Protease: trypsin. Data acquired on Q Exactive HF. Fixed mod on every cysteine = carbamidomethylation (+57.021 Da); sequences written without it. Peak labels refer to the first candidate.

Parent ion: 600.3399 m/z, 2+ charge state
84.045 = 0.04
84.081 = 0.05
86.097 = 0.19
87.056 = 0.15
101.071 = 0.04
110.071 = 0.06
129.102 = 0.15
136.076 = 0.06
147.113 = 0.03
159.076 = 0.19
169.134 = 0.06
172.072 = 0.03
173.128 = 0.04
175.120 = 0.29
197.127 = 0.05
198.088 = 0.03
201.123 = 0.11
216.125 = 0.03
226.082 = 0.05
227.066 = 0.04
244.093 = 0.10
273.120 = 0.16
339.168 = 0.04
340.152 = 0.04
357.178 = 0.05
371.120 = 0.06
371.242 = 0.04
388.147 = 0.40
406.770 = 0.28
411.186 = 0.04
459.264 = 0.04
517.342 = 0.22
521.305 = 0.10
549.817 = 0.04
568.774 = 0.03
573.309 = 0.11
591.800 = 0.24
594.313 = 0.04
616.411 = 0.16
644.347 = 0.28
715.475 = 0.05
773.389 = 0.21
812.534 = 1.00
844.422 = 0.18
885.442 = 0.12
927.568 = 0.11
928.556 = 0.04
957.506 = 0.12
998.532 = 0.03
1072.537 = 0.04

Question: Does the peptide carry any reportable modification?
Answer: No modification to report.

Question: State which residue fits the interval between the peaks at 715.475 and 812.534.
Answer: The observed gap, 97.059, agrees with the residue mass of proline (P), 97.053.

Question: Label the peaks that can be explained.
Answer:
84.081,imm K-NH3
86.097,imm L/I
87.056,imm N
159.076,b2
169.134,int. PV-CO
172.072,int. GN
173.128,int. VT-CO
175.120,y1
197.127,int. PV
201.123,int. VT
273.120,b3
371.120,b4-NH3
388.147,b4
406.770,y7 2+
517.342,y4
521.305,y9 2+
549.817,y10 2+
616.411,y5
715.475,y6
812.534,y7
927.568,y8

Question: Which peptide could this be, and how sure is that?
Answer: TGNDPVVTLKR, 99%
Likely co-fragmented peptide: QDLAEANANVR (2+), giving b2 244.093, b3 357.178, y4 459.264, y5 573.309, y6 644.347, y7 773.389, y8 844.422, y9 957.506, y10 1072.537